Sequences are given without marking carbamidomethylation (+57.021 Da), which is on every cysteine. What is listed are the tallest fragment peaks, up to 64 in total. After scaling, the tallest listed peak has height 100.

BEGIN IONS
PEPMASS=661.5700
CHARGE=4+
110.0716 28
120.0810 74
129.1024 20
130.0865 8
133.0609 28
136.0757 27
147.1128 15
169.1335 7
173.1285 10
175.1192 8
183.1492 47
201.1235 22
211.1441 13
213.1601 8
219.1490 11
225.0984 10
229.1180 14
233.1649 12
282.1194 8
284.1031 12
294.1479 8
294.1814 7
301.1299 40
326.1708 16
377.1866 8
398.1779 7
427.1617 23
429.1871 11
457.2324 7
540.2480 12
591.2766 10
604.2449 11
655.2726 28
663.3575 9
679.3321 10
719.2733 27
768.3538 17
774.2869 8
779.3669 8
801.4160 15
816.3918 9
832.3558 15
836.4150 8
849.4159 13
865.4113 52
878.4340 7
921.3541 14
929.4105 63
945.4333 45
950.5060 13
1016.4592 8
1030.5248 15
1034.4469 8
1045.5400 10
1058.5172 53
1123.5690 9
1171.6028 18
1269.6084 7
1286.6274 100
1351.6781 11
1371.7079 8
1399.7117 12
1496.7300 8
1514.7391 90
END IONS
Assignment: YHQHLHELLDLDLSPLDYM[Oxidation]M[Oxidation]K
Match probability: 99%
Could also be: none in contention
Modified residues: oxidation on M19 and oxidation on M20 | Molecular formula: C118H179N29O36S2 | Cleavages seen: 16 of 20 | Neutral mass: 2642.251 Da
Matched peaks: 147.1128 -> y1+ | 294.1479 -> y2+ | 604.2449 -> y4+ | 719.2733 -> y5+ | 832.3558 -> y6+ | 929.4105 -> y7+ | 301.1299 -> b2+ | 429.1871 -> b3+ | 679.3321 -> b5+ | 816.3918 -> b6+ | 945.4333 -> b7+ | 1058.5172 -> b8+ | 1171.6028 -> b9+ | 1286.6274 -> b10+ | 1399.7117 -> b11+ | 1514.7391 -> b12+ | 129.1024 -> y1-H2O+ | 130.0865 -> y1-NH3+ | 377.1866 -> y3-CH4SO+ | 540.2480 -> y4-CH4SO+ | 655.2726 -> y5-CH4SO+ | 865.4113 -> y7-CH4SO+ | 1269.6084 -> b10-NH3+ | 1496.7300 -> b12-H2O+ | 849.4159 -> b14-NH3++ | 1030.5248 -> a8+ | 1371.7079 -> a11+ | 173.1285 -> internal LS-CO | 183.1492 -> internal PL-CO | 201.1235 -> internal LS | 211.1441 -> internal PL | 229.1180 -> internal LD | 326.1708 -> internal PLD | 457.2324 -> internal LDLD | 110.0716 -> immonium H | 136.0757 -> immonium Y

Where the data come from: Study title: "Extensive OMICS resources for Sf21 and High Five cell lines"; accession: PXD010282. Species listed for the study: Spodoptera frugiperda and Trichoplusia ni. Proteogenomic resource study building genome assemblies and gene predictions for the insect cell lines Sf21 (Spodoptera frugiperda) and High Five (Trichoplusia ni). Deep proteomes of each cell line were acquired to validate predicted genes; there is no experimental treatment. Sample conditions: strain: Sf21; material: cells; extract: tryptic peptides, high pH reversed-phase prefractionated; method: MaxQuant Andromeda peak list, HCD FTMS. Proteins were subjected to digestion with trypsin. Fragment m/z values are singly charged equivalents where a charge could be assigned, and as recorded otherwise.